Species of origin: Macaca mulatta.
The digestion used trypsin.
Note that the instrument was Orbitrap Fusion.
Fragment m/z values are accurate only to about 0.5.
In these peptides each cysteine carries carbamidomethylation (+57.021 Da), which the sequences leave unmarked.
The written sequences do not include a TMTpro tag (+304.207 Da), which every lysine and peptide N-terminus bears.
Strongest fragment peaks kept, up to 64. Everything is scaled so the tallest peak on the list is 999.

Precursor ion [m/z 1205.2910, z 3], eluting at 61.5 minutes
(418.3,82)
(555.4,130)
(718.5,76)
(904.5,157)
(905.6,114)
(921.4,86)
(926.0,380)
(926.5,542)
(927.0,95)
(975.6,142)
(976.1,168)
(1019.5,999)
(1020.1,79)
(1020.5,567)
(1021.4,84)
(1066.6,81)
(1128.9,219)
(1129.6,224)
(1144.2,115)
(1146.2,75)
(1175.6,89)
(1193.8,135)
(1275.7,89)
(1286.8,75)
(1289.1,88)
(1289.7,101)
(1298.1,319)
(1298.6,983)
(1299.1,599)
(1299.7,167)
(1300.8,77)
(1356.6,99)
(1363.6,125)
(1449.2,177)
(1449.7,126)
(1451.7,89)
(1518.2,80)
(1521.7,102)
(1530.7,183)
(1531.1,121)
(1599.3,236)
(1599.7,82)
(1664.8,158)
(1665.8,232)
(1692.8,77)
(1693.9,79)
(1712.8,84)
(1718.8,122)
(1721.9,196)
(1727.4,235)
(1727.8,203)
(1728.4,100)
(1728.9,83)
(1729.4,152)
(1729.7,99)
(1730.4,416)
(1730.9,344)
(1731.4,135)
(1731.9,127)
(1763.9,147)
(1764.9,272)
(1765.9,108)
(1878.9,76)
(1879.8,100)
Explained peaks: 1275.7 y8, 1449.7 y10, 1664.8 y12, 1763.9 y13, 1878.9 y14, 1298.6 y18^2, 1449.2 y21^2, 1530.7 y22^2, 1599.3 y23^2, 1066.6 y23^3, 418.3 b1, 555.4 b2, 718.5 b3, 904.5 b5, 1019.5 b6, 1175.6 b8, 926.0 b11^2, 975.6 b12^2, 1518.2 b22^2, 921.4 y5-17, 905.6 b5 13C, 1879.8 y14 13C
Peptide call: LHYGEN(+0.98)GVQKDVSQSSSYSQTEEK, highly likely
Molecular formula: C137[13C]21H248N34[15N]6O55
Cleavages seen: 12 of 23
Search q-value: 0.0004
Protein: Semenogelin II (A0A5F8AN13)
Species: Macaca mulatta
Residues the ladder does not order: G4-E5, G7-V8, Q9-K10, S13-Q14, S17-E22, E23-K24